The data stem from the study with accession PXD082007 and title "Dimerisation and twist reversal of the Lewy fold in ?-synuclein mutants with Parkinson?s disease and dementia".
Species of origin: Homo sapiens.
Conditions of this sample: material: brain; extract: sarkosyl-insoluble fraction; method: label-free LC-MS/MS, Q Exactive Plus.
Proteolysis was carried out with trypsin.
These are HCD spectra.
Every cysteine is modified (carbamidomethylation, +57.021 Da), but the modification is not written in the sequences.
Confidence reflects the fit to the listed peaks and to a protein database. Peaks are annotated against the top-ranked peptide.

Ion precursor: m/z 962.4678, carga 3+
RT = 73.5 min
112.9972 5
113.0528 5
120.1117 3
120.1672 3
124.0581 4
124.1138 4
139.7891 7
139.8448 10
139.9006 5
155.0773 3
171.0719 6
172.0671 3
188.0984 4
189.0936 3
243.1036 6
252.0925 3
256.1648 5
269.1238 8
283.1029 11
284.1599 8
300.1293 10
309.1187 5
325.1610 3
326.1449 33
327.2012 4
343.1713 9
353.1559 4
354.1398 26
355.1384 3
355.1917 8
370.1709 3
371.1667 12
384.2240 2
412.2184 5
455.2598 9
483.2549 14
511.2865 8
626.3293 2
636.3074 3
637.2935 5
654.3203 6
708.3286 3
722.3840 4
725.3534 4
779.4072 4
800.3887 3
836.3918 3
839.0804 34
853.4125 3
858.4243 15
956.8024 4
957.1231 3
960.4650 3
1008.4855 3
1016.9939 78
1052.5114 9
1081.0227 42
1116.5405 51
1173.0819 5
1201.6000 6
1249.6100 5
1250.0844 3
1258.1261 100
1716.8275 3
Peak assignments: 511.2865: y5; 722.3840: y8; 779.4072: y9; 858.4243: y19^2; 960.4650: y21^2; 1016.9939: y22^2; 1052.5114: y23^2; 1081.0227: y24^2; 1116.5405: y25^2; 1173.0819: y26^2; 1201.6000: y27^2; 1258.1261: y28^2; 300.1293: b4; 371.1667: b5; 654.3203: b8; 725.3534: b9; 853.4125: b11; 284.1599: y3-NH3; 1008.4855: y22-NH3^2; 1249.6100: y28-NH3^2; 283.1029: b4-NH3; 353.1559: b5-H2O; 354.1398: b5-NH3; 636.3074: b8-H2O; 637.2935: b8-NH3; 708.3286: b9-NH3; 836.3918: b11-NH3; 343.1713: a5; 269.1238: GPGG internal; 412.2184: P(+15.99)GIAG internal; 483.2549: P(+15.99)GIAGA internal
Ranking:
  GANGAP(+15.99)GIAGAP(+15.99)GFP(+15.99)GARGPSGP(+15.99)QGPGGPP(+15.99)GPK: 15%
  GANGAP(+15.99)GIAGAP(+15.99)GFP(+15.99)GARGP(+15.99)SGPQGPGGPP(+15.99)GPK: 15%
Positional isomers that this scan does not fully resolve.
Observed mass: 2884.382 Da